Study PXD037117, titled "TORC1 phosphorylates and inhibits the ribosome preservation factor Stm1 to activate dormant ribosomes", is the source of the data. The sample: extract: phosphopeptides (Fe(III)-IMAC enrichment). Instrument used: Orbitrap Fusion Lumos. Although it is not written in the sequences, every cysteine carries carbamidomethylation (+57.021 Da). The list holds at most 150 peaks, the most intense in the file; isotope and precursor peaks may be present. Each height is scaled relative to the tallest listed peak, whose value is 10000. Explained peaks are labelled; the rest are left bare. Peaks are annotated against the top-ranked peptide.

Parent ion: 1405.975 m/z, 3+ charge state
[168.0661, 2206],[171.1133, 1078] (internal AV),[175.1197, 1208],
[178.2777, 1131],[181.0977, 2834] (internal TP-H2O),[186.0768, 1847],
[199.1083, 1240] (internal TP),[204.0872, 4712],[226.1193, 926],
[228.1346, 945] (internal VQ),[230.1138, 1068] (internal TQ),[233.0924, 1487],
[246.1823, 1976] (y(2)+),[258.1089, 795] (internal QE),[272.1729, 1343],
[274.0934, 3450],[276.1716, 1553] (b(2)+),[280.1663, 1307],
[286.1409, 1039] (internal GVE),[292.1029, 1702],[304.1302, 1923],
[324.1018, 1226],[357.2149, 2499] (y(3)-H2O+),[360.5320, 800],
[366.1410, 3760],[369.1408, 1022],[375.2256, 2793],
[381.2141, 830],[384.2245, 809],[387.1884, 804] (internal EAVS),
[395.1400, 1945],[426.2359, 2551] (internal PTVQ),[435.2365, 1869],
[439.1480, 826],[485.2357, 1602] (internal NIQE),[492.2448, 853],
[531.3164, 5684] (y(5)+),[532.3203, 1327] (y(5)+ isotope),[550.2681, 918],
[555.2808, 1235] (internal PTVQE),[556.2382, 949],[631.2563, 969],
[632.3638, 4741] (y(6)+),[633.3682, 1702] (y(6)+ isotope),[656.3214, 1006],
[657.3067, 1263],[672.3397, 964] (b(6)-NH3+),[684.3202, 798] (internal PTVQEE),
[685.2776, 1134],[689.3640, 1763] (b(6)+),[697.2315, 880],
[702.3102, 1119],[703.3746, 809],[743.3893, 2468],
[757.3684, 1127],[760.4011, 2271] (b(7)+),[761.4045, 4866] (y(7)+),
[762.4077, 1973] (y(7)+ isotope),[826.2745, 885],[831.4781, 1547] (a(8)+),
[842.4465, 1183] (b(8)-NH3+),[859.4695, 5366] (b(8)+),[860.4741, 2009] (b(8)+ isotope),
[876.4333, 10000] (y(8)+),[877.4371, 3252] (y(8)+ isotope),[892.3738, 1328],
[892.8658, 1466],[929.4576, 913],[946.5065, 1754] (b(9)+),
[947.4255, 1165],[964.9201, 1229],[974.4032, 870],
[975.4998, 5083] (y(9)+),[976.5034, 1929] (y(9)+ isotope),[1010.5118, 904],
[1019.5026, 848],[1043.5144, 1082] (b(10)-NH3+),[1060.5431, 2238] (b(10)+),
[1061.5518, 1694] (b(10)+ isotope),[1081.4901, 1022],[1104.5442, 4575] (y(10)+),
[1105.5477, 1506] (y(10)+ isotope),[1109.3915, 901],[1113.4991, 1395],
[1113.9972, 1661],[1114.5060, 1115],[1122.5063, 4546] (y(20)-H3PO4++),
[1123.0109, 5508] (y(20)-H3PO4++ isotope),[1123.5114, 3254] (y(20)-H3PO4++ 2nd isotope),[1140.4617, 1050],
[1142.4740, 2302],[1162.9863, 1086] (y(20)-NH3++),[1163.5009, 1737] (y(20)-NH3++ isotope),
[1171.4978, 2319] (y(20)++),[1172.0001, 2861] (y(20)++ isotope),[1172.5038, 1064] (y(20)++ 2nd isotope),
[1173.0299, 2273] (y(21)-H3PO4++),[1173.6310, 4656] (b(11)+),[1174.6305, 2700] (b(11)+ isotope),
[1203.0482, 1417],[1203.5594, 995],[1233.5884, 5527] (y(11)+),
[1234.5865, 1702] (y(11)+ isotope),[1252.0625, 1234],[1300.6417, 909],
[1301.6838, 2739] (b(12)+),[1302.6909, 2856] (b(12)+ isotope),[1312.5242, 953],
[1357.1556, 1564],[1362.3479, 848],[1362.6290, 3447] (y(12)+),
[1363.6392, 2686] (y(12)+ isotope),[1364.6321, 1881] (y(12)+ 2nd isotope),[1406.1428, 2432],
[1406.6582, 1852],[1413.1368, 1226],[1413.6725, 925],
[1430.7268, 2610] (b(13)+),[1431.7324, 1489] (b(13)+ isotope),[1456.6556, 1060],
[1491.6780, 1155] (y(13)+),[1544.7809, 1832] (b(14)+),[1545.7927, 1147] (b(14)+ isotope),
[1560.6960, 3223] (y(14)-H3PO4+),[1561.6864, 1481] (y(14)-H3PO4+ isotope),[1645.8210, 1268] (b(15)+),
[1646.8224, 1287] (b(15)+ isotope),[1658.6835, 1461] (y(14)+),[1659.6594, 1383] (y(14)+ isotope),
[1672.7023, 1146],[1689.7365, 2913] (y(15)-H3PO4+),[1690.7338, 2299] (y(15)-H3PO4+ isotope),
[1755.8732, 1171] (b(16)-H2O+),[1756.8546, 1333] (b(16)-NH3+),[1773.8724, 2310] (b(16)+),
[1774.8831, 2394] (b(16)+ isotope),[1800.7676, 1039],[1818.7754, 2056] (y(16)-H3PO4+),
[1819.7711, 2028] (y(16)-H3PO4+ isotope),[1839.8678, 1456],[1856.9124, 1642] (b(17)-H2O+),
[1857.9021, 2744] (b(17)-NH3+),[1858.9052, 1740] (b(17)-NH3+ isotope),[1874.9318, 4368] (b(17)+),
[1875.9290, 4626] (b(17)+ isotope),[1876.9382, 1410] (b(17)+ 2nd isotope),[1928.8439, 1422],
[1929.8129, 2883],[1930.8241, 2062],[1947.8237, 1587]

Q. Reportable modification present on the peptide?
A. The answer is yes: phosphorylation on S24.

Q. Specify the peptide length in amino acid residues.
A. Residue count: 37.

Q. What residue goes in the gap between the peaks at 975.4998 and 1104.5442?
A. Gap 129.0444: glutamate (E), residue mass 129.0426.

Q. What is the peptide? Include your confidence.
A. FKVQGEAVSNIQENTQTPTVQEES[Phospho]EEEEVDETGVEVK
Estimated probability: 98%
Competing matches: n/a

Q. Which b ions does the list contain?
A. b2, b6, b7, b8, b9, b10, b11, b12, b13, b14, b15, b16 and b17.

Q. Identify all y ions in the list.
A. y2, y5, y6, y7, y8, y9, y10, y11, y12, y13, y14 and y20.

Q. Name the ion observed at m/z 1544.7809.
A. Ion b(14)+ is the peak at m/z 1544.7809: the first 14 residues (FKVQGEAVSNIQEN), charge 1+.